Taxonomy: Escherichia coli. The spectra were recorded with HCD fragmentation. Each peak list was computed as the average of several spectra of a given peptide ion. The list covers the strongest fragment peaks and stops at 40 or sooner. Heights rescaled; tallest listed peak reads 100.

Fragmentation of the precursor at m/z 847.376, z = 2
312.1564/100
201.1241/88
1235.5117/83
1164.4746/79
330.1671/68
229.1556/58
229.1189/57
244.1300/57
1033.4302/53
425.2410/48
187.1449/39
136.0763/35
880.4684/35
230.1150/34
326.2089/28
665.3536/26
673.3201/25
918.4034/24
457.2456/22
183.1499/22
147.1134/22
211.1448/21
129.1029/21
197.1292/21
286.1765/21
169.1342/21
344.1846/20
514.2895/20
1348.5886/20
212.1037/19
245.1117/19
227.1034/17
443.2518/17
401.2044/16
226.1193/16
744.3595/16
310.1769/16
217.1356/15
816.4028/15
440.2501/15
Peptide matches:
1. DITLAM(+15.99)DCAASEFYK 0.99
Mods: oxidation on M6
Chemical formula: C73H112N16O26S2
Calculated monoisotopic mass: 1692.7375 Da
Cleavages seen: 11 of 14
Labelled peaks:
129.1029: y1-H2O
136.0763: immonium Y
147.1134: y1
201.1241: a2
212.1037: internal AAS-H2O
229.1189: b2
230.1150: internal AAS
286.1765: internal TLA
310.1769: y2
312.1564: b3-H2O
330.1671: b3
425.2410: b4-H2O
443.2518: b4
457.2456: y3
514.2895: b5
673.3201: y5
744.3595: y6
918.4034: y8
1033.4302: y9